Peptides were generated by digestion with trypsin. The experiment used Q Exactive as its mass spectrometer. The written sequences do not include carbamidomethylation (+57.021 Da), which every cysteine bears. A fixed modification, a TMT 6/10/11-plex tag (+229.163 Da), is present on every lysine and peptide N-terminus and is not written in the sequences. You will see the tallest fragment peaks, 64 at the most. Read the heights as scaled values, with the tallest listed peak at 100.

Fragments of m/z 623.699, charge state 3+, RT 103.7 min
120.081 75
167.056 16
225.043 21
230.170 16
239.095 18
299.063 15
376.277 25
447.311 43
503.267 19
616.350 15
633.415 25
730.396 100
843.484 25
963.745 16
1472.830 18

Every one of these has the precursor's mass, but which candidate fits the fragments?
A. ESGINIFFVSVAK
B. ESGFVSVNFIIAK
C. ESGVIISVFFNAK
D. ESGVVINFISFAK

Answer: A
For the b and y ions, the match counts are 7 for A, 3 for B, 3 for C and 3 for D.

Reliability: 99%
Labelled peaks: {"376.277": "y1", "447.311": "y2", "633.415": "y4", "503.267": "b3", "616.350": "b4", "730.396": "b5", "843.484": "b6", "120.081": "F immonium", "230.170": "whole tag"}